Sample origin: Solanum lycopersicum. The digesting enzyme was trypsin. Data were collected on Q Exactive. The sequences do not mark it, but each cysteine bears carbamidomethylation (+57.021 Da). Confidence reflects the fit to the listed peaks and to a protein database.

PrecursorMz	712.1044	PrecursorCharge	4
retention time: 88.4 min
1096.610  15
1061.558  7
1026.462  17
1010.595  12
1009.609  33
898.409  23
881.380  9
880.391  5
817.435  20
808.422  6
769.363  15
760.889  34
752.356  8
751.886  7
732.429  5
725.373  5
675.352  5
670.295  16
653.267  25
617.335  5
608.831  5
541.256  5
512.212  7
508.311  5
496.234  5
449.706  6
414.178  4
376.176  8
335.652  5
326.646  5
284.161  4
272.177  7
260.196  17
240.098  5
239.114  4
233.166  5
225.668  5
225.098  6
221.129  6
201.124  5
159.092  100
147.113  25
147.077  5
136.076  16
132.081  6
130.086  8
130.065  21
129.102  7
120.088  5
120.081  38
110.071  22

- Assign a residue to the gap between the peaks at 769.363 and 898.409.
  The gap is 129.046, which matches glutamate (E), residue mass 129.043.

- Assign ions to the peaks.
  y1 = 147.113 | y2 = 260.196 | y4 = 508.311 | y9 = 1096.610 | y10²⁺ = 617.335 | y12²⁺ = 725.373 | y13²⁺ = 760.889 | y14²⁺ = 817.435 | b4 = 541.256 | b5 = 670.295 | b5²⁺ = 335.652 | b6 = 769.363 | b7 = 898.409 | b7²⁺ = 449.706 | b8 = 1026.462 | y1-H2O = 129.102 | y1-NH3 = 130.086 | y6-NH3 = 732.429 | y10-NH3²⁺ = 608.831 | y13-H2O²⁺ = 751.886 | y14-H2O²⁺ = 808.422 | b2-H2O = 239.114 | b2-NH3 = 240.098 | b3-H2O = 376.176 | b5-NH3 = 653.267 | b5-H2O²⁺ = 326.646 | b7-H2O = 880.391 | b7-NH3 = 881.380 | int HS = 225.098 | int HFE = 414.178 | imm. H = 110.071 | imm. F = 120.081 | imm. Y = 136.076 | imm. W = 159.092

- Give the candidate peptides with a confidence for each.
  1. QQHFEVEQWIATDHSPYQLTFIK (confidence 99%)

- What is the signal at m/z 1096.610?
  The identity of the m/z 1096.610 peak is y9: the last 9 residues (SPYQLTFIK), charge 1+.